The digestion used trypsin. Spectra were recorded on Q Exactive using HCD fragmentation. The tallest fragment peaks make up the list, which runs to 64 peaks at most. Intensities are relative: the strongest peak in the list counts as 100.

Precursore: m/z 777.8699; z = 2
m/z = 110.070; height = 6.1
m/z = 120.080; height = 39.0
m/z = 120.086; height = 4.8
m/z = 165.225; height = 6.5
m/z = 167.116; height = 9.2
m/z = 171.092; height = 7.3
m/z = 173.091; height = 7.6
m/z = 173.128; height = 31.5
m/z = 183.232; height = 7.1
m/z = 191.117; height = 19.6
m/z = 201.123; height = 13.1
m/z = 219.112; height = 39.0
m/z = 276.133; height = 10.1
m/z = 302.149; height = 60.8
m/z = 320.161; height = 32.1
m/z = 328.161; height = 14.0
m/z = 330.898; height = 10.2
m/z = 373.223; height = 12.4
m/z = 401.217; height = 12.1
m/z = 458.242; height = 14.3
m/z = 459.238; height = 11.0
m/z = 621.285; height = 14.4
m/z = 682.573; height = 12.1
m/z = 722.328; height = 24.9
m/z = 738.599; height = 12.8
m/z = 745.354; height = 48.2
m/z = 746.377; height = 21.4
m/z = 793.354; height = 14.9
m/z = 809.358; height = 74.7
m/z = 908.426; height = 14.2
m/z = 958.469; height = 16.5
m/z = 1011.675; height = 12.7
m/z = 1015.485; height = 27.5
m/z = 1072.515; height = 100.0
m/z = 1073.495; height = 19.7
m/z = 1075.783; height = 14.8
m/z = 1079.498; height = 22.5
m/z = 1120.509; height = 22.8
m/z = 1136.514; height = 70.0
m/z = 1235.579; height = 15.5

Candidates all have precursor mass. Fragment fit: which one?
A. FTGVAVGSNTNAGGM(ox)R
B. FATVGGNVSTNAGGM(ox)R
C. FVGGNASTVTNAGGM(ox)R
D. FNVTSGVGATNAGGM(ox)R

FATVGGNVSTNAGGM(ox)R (B). b and y ions with a match: 3 for A, 10 for B, 2 for C and 3 for D.

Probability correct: 99%
Peak identities:
621.285 → y6
722.328 → y7
809.358 → y8
908.426 → y9
1079.498 → y11
1136.514 → y12
1235.579 → y13
219.112 → b2
320.161 → b3
746.377 → b8
745.354 → y8-CH4SO
958.469 → y10-CH4SO
1015.485 → y11-CH4SO
1072.515 → y12-CH4SO
302.149 → b3-H2O
401.217 → b4-H2O
458.242 → b5-H2O
191.117 → a2
173.091 → internal-AT
173.128 → internal-TV-CO
201.123 → internal-TV
328.161 → internal-VGGN
120.080 → immonium F